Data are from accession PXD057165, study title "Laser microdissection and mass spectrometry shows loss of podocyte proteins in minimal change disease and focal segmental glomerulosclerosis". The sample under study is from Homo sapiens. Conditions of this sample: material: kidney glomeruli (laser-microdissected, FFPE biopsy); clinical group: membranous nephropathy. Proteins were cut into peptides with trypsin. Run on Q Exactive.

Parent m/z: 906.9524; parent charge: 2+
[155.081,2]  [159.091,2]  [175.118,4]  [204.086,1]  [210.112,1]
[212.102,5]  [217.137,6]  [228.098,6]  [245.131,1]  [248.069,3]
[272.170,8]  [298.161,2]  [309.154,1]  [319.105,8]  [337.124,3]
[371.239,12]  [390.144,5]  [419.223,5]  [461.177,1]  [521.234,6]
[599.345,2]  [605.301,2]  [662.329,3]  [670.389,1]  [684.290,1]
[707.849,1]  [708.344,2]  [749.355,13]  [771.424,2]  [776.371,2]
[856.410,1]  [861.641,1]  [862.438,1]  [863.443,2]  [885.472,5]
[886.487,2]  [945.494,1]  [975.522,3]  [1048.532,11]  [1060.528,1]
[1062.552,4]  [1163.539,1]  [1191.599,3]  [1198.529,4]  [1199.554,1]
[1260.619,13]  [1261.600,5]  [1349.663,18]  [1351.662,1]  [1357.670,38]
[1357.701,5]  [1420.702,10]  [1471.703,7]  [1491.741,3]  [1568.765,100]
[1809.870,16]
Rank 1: MLPGGPPDYNTALDVPR 0.99
Modified residues: none
Species: Homo sapiens
Precursor neutral mass: 1811.890 Da
Specificity: one end was not made by the enzyme
Order taken from the database: M1-L2, P7-D8, N10-T11, L13-D14
Marked peaks:
1568.765,y15
1357.670,y12
1260.619,y11
371.239,y3
1048.532,y9
272.170,y2
1471.703,y14
521.234,PGGPPD internal
217.137,a2
212.102,PGG internal
885.472,y8
175.118,y1
155.081,PG internal
599.345,y5
776.371,y15-17^2
708.344,y13^2 iso1
707.849,y13^2
670.389,y6
245.131,b2
309.154,PGGP internal